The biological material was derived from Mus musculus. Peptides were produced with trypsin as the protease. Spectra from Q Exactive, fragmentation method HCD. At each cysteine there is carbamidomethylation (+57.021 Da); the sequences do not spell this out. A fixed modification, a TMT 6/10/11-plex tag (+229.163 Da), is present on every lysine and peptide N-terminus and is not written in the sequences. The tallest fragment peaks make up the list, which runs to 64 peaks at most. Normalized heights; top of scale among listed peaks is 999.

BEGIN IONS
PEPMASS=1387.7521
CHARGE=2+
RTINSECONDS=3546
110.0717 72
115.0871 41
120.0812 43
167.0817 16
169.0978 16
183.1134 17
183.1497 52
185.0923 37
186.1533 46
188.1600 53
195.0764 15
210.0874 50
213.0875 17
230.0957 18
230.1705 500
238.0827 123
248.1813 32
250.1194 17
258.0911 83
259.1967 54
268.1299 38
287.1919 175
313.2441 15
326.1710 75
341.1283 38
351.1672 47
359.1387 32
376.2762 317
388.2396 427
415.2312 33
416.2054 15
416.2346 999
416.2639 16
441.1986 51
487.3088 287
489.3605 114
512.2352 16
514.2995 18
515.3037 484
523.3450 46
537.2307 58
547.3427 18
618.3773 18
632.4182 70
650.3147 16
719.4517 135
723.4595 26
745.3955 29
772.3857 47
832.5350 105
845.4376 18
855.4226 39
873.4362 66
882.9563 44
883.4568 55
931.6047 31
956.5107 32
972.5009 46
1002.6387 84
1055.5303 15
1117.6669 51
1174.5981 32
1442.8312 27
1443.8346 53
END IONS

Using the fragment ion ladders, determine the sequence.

Precursor at m/z 1387.7521 and 2+, hence neutral mass 2773.490 Da.

y ladder (C-terminus first), start = water + proton (19.018):
y1 376.2762: +357.2584 = K(+229.16)
y2 489.3605: +113.0843 = L/I
y3 632.4182: +143.0577 = E(+14.02)
y4 719.4517: +87.0335 = S
y5 832.5350: +113.0833 = L/I
y6 931.6047: +99.0697 = V
y7 1002.6387: +71.0340 = A
y8 1117.6669: +115.0282 = D
y? 1442.8312: +325.1643 = a gap of unknown composition
Between the last y ion and the whole peptide (MH+): 1331.67 = a gap of unknown composition

Beginning at a proton (1.007), read the b ions from the N-terminus:
b1 287.1919: +286.1846 = G with the terminal +229.16
b2 416.2346: +129.0427 = E
b3 515.3037: +99.0691 = V
b5 772.3857: +257.0820 = a gap that fits C(+57.02) + P, or E + Q (order open)
b6 873.4362: +101.0505 = T
b7 972.5009: +99.0647 = V
b9 1174.5981: +202.0972 = a gap that fits A + M, or T + T (order open)

b 1174.5981 plus y 1442.8312 differs from the neutral mass plus two protons by 158.07 = a gap that fits A + S, or G + T (order open)

Sequence with mass gaps: GEV{257.0820}TV{202.0972}{158.07}{325.1643}DAVLSE[Methyl]LK. L stands for leucine or isoleucine, which have the same mass.

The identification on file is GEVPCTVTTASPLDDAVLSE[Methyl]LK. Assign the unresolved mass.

The gap of 257.0820 is PC[Carbamidomethyl], calculated 257.083.
The gap of 202.0972 is TT, calculated 202.095.
The gap of 158.07 is AS, calculated 158.069.
The gap of 325.1643 is PLD, calculated 325.164.
Calculated mass 2773.483 Da; observed 2773.490 Da.

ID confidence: fairly confident, 90%
Identified fragments: b2 = 416.2346; cleaved tag = 230.1705; b3 = 515.3037; a2 = 388.2396; y1 = 376.2762; a3 = 487.3088; b1 = 287.1919; y4 = 719.4517; y2 = 489.3605; y5 = 832.5350; y7 = 1002.6387; internal-PC = 258.0911; internal-EVP = 326.1710; y3 = 632.4182; b6 = 873.4362; a1 = 259.1967; internal-PLDD = 441.1986; y8 = 1117.6669; b5 = 772.3857; b7 = 972.5009; b6-H2O = 855.4226; internal-PCT-H2O = 341.1283; internal-SP = 185.0923; b9 = 1174.5981; internal-PCT = 359.1387; y6 = 931.6047; y11 = 1442.8312; internal-PC-CO = 230.0957; a6 = 845.4376; internal-PLDDA = 512.2352; internal-SP-H2O = 167.0817